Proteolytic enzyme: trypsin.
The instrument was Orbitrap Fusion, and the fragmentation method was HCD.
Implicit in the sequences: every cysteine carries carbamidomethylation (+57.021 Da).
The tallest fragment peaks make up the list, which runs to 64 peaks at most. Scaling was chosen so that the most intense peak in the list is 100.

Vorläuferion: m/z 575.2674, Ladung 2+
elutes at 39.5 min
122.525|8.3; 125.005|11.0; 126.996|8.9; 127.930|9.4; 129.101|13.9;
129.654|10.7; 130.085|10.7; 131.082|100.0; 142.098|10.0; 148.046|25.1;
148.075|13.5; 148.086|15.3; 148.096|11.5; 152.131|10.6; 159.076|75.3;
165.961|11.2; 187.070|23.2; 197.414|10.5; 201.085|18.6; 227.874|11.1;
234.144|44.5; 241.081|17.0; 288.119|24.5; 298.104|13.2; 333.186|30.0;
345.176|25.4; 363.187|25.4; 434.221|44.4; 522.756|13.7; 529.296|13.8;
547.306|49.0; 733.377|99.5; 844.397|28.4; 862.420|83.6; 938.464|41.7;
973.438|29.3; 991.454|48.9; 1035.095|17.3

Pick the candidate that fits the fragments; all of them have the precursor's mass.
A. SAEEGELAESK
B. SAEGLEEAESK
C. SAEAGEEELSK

A, SAEEGELAESK.

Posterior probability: 99%
What each peak is:
- y1-H2O, 129.101
- y1-NH3, 130.085
- a2, 131.082
- b2, 159.076
- int EG, 187.070
- int AE, 201.085
- y2, 234.144
- b3, 288.119
- y3-H2O, 345.176
- y3, 363.187
- y4, 434.221
- y5-H2O, 529.296
- y5, 547.306
- y7, 733.377
- y8-H2O, 844.397
- y8, 862.420
- y9-H2O, 973.438
- y9, 991.454